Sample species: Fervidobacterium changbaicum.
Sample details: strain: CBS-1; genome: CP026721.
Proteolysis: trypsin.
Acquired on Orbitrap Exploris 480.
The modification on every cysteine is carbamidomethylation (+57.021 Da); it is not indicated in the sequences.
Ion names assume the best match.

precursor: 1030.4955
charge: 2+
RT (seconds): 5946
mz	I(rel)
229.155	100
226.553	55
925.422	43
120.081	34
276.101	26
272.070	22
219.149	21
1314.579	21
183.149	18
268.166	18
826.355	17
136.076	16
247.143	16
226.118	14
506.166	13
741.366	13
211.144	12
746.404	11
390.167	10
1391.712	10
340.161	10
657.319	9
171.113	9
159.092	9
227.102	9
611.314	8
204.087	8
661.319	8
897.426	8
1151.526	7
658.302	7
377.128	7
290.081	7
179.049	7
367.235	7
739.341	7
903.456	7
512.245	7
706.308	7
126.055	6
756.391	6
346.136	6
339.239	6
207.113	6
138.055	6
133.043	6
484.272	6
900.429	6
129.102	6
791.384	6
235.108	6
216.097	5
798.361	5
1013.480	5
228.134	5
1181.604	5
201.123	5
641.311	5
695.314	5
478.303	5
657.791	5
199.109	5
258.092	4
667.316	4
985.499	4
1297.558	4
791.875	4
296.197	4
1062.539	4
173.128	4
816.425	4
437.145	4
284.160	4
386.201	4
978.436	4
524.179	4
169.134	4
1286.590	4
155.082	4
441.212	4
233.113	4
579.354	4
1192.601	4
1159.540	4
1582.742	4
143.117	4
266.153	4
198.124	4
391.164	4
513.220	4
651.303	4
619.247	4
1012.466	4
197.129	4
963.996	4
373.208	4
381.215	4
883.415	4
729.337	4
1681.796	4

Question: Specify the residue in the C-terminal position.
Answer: Aspartate, D.

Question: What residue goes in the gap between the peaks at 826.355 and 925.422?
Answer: The observed gap, 99.067, agrees with the residue mass of valine (V), 99.068.

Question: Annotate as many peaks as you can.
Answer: immonium F 120.081, immonium Y 136.076, immonium W 159.092, y2 233.113, PLG internal 268.166, PLGV internal 367.235, PEY internal 390.167, PEYPLG internal 657.319, b10^2 657.791, a5 667.316, b5 695.314, b11^2 706.308, y7 746.404, b13^2 791.384, a6 798.361, b6 826.355, a7 897.426, b7 925.422, b9 1151.526, a10 1286.590, b10 1314.579

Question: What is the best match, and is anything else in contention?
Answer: WLEEHMVPEYPLGVFVD 99%

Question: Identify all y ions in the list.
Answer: y2 and y7.

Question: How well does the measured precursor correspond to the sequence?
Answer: Compared with the calculated m/z (1030.4953), the error amounts to +0.2 ppm.

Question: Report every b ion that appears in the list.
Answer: b5, b6, b7, b9, b10, b11 and b13.